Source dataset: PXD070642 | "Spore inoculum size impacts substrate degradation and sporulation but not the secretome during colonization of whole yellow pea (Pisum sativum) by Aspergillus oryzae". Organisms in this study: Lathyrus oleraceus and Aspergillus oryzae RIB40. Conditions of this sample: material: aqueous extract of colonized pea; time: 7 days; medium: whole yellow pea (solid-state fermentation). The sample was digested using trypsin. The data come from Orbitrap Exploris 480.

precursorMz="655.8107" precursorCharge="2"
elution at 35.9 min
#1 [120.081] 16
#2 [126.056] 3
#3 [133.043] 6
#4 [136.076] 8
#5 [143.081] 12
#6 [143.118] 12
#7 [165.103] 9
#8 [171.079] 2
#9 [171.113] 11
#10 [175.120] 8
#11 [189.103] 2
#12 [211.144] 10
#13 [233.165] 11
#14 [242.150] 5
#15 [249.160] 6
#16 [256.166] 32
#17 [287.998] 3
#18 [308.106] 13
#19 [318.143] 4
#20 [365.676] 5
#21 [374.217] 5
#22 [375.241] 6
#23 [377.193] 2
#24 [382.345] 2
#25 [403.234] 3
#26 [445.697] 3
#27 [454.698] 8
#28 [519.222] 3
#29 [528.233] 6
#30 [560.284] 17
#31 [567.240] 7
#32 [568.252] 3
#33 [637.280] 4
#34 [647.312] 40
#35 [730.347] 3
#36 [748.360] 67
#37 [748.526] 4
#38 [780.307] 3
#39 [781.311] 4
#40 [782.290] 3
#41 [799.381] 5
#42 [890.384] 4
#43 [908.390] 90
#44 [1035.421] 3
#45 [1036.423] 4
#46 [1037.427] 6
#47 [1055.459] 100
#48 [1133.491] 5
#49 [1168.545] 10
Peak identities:
175.12	y1
374.22	y3
560.28	y5
647.31	y6
748.36	y7
908.39	y8
454.70	y8++
1055.46	y9
528.23	y9++
1168.55	y10
143.08	b2
256.17	b3
403.23	b4
730.35	y7-H2O
365.68	y7-H2O++
890.38	y8-H2O
445.70	y8-H2O++
375.24	a4
308.11	FC(cam) internal
120.08	immonium F
133.04	immonium C(cam)
Match: AAIFC(cam)TSGEQAR 0.99
Chemical formula: C54H87N17O19S
Calculated monoisotopic mass: 1309.6085 Da
Precursor error: -1.2 ppm
Share of listed intensity explained: 76%
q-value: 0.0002
Taxon: Aspergillus oryzae
Stretches of unproven order: G8-E9, Q10-A11